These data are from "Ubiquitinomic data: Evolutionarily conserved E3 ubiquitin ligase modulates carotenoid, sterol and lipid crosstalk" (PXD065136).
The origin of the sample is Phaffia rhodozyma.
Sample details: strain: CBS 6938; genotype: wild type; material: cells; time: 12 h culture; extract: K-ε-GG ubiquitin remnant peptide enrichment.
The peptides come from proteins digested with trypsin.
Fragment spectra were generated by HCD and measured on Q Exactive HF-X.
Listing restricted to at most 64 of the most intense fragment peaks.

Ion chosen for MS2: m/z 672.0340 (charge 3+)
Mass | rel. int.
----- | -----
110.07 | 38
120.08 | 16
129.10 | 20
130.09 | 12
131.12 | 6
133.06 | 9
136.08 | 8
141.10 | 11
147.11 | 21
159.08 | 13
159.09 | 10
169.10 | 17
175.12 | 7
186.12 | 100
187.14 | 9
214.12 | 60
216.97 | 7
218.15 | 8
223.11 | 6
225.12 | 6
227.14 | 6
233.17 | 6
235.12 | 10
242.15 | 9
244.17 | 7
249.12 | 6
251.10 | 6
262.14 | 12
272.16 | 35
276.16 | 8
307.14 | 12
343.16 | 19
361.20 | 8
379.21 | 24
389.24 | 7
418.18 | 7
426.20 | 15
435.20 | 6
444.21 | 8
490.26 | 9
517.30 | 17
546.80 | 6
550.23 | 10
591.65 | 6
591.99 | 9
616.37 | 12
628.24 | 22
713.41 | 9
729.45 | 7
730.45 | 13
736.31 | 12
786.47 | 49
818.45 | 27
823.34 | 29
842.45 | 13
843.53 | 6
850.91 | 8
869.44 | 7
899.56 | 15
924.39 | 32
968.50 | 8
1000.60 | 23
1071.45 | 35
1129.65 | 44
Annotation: {"147.11": "y1 +K", "218.15": "y2 +A", "730.45": "y7", "843.53": "y8 +L", "818.45": "y15²⁺", "591.65": "y16³⁺ +H", "242.15": "b2 +LQ", "379.21": "b3 +H", "129.10": "y1-H2O", "130.09": "y1-NH3", "713.41": "y7-NH3", "546.80": "y10-NH3²⁺", "225.12": "b2-NH3", "361.20": "b3-H2O", "110.07": "imm(H)", "159.09": "imm(W)", "591.99": "y16³⁺ iso1"}
Sequence: LQHPAWTAEHLTIANLAK
P(correct): 90%
Modified residues: none; Theoretical neutral mass: 2013.0796 Da; Share of listed intensity explained: 23%; Cleavages seen: 6 of 17; Protein's organism: Phaffia rhodozyma; Residues whose order the peaks leave open: L1-Q2, P4-H10, T12-L16
Probably co-isolated: NVETLGLVQIEK, charge 2, m/z 671.88; its peaks: b2 214.12, y2 276.16, b3 343.16, y3 389.24, b4 444.21, y4 517.30, y5 616.37, y6 729.45, y7 786.47, y8 899.56, y9 1000.60, y10 1129.65